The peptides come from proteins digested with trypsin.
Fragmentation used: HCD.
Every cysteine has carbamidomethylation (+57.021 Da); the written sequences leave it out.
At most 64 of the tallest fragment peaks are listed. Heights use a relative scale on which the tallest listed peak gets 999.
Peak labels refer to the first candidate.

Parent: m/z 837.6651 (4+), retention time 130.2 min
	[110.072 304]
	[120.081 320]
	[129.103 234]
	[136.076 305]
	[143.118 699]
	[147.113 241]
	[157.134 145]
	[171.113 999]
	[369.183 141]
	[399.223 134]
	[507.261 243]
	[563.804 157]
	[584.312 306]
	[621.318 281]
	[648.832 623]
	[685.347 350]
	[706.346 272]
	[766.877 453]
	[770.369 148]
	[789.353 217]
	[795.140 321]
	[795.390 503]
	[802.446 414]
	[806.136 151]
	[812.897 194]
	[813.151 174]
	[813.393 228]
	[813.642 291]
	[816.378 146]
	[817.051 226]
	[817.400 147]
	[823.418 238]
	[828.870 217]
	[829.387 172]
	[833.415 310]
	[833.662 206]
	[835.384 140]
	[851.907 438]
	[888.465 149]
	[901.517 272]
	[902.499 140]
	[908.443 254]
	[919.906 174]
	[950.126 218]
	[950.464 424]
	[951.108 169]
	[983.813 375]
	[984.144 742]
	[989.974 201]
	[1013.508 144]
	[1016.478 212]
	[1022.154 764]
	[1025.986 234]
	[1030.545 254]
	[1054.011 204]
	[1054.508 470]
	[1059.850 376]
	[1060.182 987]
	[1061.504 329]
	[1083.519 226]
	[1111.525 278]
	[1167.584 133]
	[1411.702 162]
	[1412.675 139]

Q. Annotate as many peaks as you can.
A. immonium H at 110.072, y1-H2O at 129.103, immonium Y at 136.076, a2 at 143.118, y1 at 147.113, b2 at 171.113, b4 at 399.223, b9^2 at 507.261, b10^2 at 563.804, y10^2 at 584.312, b11^2 at 621.318, y11^2 at 648.832, b13^2 at 685.347, y12^2 at 706.346, b14^2 at 766.877, y13^2 at 770.369, y27^4 at 795.140, y27^4+i at 795.390, y7 at 802.446, y28^4 at 812.897, y28^4+i at 813.151, b21^3 at 816.378, b15^2 at 823.418, precursor-NH3^4 at 833.415, precursor-NH3^4+i at 833.662, y14^2 at 851.907, y8 at 901.517, y15^2 at 908.443, y24^3 at 950.126, y24^3+i at 950.464, y25^3 at 983.813, y25^3+i at 984.144, y16^2 at 989.974, b9 at 1013.508, y17-H2O^2 at 1016.478, y26^3 at 1022.154, y9 at 1030.545, y18^2 at 1054.011, y18^2+i at 1054.508, y27^3 at 1059.850, y27^3+i at 1060.182, y28^3 at 1083.519, y19^2 at 1111.525, y12 at 1411.702

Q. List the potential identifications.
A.
- VAIDTGYRHIDGAYIYQN(deam)EHEVGEAIREK: 0.95